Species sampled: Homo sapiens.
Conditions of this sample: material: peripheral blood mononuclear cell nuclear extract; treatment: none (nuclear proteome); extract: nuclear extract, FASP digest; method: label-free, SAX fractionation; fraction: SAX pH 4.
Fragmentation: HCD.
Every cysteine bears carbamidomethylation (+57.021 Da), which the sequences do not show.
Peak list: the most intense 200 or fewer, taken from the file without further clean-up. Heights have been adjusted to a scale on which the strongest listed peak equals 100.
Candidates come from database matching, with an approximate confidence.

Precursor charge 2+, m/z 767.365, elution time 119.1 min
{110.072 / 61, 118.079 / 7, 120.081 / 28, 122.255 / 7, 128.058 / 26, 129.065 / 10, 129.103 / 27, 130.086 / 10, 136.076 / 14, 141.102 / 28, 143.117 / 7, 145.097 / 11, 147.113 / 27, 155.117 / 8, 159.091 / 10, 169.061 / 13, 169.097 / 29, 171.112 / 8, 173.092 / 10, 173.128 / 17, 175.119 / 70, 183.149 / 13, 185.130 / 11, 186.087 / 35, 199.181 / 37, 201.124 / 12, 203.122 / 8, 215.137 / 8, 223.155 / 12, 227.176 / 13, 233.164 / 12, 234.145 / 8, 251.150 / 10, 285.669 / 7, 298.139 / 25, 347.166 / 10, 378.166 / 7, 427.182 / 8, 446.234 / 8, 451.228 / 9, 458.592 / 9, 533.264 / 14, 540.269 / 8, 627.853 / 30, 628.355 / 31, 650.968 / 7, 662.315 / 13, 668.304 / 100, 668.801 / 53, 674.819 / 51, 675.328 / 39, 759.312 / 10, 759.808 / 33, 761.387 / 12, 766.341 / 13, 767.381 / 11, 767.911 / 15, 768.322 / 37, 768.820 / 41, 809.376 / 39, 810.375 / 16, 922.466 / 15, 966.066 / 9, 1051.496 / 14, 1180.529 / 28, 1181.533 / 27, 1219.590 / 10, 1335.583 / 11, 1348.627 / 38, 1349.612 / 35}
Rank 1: GQPAEEIFESVGDR
Match confidence: 99%
Close rivals: none found
PTMs: none | Chemical formula: C65H100N18O25 | Calculated monoisotopic mass: 1532.7107 Da | Explained intensity: 31% | From protein: Protein ERGIC-53 (LMAN1, P49257) | Position in protein: 316-329 | Taxon: Homo sapiens
Fragment assignments:
175.12  y1
347.17  y3
446.23  y4
533.26  y5
662.32  y6
809.38  y7
922.47  y8
1051.50  y9
1180.53  y10
1348.63  y12
674.82  y12++
186.09  b2
169.06  b2-NH3
298.14  int(PAE)
427.18  int(PAEE)
120.08  imm. F
810.38  y7 13C
1181.53  y10 13C